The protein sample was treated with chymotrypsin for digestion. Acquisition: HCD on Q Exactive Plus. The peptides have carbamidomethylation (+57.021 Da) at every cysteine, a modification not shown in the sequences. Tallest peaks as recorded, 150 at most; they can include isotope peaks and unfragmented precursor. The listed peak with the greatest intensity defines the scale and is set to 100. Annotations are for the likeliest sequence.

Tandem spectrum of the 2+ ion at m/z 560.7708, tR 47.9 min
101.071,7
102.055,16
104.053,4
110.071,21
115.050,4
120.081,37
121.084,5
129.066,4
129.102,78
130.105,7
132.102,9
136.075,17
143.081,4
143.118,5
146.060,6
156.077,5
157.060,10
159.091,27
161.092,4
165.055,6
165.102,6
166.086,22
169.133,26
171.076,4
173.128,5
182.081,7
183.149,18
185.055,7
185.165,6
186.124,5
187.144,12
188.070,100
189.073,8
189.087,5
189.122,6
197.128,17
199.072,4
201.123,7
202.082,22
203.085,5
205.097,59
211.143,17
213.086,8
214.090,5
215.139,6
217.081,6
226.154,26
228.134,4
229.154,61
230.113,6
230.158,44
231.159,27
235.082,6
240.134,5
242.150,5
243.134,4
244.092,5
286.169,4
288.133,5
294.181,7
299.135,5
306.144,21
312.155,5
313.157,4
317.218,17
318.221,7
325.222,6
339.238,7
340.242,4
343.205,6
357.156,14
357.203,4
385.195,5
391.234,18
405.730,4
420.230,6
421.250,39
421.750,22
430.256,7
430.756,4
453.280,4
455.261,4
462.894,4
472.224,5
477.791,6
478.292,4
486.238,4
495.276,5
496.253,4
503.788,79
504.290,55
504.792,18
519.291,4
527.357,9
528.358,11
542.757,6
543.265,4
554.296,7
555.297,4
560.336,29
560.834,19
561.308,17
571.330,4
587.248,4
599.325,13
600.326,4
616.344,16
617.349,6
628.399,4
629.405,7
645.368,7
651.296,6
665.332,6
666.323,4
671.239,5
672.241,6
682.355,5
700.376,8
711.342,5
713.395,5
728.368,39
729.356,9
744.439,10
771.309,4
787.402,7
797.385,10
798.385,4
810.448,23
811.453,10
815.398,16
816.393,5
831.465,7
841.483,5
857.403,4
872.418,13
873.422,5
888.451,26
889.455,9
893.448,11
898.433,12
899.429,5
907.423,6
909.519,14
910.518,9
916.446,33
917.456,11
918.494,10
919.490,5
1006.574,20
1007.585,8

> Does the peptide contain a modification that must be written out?
No, there is none to report.

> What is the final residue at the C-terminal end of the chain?
W, that is, tryptophan.

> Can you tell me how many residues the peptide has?
A total of 9 residues.

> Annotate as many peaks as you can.
205.097 [y1 +W], 306.144 [y2 +T], 385.195 [b3 +NNR], 486.238 [b4 +T], 599.325 [b5 +L], 728.368 [b6 +E], 815.398 [b7 +S], 916.446 [b8 +T], 288.133 [y2-H2O], 711.342 [b6-NH3], 797.385 [b7-H2O], 898.433 [b8-H2O], 357.203 [a3], 571.330 [a5], 700.376 [a6], 787.402 [a7], 888.451 [a8], 102.055 [Imm-E], 159.091 [Imm-W], 600.326 [b5+i], 798.385 [b7-H2O+i], 889.455 [a8+i], 899.429 [b8-H2O+i], 917.456 [b8+i]

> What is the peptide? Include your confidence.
{"NNRTLESTW": "secure"}

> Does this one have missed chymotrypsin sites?
1, namely after L5.

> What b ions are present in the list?
b3, b4, b5, b6, b7 and b8.

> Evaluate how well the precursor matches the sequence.
Theoretical m/z = 560.7727, thus error = -3.4 ppm.